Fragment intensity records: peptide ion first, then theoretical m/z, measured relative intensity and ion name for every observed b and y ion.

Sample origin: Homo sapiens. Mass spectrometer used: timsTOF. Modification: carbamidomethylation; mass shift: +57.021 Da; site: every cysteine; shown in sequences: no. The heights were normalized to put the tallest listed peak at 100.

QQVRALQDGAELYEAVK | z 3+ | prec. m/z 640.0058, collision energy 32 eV
426.229(86) <y7(2+)>
461.748(68) <y8(2+)>
470.254(56) <b8(2+)>
534.283(100) <b10(2+)>
722.408(39) <y6>
801.400(69) <b14(2+)>
851.451(99) <y7>
895.476(23) <y16(2+)>
922.488(21) <y8>
939.501(31) <b8>
979.509(38) <y9>
1067.559(85) <b10>

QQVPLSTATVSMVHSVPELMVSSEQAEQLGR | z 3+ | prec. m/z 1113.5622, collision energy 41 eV
356.193(33) <b3>
602.326(22) <y5>
673.363(30) <y6>
724.364(52) <y13(2+)>
801.421(35) <y7>
926.494(20) <b9>
1003.025(98) <b19(2+)>
1017.496(61) <y9>
1025.563(38) <b10>
1104.528(58) <y10>
1118.079(61) <b21(2+)>
1157.562(100) <y21(2+)>
1293.139(42) <y24(2+)>

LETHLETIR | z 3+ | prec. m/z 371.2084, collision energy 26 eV
344.182(63) <b3>
362.187(26) <b6(2+)>
384.722(85) <y6(2+)>
389.251(40) <y3>
481.241(32) <b4>
499.767(100) <y8(2+)>
518.293(48) <y4>
631.377(86) <y5>
768.436(23) <y6>

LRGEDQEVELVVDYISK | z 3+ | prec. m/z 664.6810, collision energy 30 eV
347.229(72) <y3>
414.696(100) <b7(2+)>
528.751(77) <b9(2+)>
585.293(91) <b10(2+)>
724.388(42) <y6>
823.407(29) <b14(2+)>
823.456(34) <y7>
828.385(80) <b7>
936.540(86) <y8>
1056.496(26) <b9>
1065.583(38) <y9>
1169.580(29) <b10>

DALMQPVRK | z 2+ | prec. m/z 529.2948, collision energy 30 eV
300.155(20) <b3>
303.214(27) <y2>
431.196(15) <b4>
499.335(100) <y4>
559.254(10) <b5>
627.394(36) <y5>
758.434(78) <y6>
871.518(19) <y7>
911.477(9) <b8>
942.555(6) <y8>